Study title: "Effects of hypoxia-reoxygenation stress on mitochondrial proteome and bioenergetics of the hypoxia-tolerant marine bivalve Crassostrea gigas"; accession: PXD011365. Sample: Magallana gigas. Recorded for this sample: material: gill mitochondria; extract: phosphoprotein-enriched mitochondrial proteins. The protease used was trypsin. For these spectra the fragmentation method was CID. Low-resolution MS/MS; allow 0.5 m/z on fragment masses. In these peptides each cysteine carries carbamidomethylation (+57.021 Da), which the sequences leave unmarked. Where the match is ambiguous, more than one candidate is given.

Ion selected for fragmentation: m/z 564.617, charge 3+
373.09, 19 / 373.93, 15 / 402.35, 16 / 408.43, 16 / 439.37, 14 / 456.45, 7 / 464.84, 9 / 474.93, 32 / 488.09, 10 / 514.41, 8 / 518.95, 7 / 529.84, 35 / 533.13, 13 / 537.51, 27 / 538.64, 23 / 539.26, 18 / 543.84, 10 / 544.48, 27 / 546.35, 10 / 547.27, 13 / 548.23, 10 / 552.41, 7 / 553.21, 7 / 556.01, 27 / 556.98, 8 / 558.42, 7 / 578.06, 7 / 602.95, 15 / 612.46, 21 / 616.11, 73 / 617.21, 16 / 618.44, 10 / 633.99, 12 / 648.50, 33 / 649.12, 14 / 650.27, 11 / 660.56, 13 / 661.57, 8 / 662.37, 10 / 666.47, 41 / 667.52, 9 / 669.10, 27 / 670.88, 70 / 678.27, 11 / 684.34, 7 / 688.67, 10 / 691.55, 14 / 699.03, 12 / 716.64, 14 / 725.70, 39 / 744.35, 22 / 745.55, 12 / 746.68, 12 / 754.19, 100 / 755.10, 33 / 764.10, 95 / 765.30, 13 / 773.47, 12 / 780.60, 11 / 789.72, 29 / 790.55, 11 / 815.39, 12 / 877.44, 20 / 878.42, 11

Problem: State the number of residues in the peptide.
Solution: The peptide is 15 residues long.

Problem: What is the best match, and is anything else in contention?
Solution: KFEDMIIAQGADPEK
Confidence in the match: 95%

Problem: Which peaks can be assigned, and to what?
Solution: 373.09 = y(3) | 408.43 = y(8)++ | 439.37 = b(7)++ | 464.84 = y(9)++ | 474.93 = b(8)++ | 488.09 = y(4) | 529.84 = b(9)-H2O++ | 602.95 = b(11)++ | 616.11 = y(6) | 617.21 = y(6) iso1 | 660.56 = b(12)++ | 744.35 = y(7) | 745.55 = y(7) iso1 | 764.10 = b(6) | 773.47 = b(14)++ or y(14)-H2O++ | 815.39 = y(8) | 877.44 = b(7) | 878.42 = b(7) iso1

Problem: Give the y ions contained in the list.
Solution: y3, y4, y6, y7, y8 and y9.

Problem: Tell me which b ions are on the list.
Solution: b6, b7, b8, b11 and b12.

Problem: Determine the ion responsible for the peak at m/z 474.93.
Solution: m/z 474.93 is identified as b(8)++, representing the first 8 residues (KFEDMIIA), charge 2+.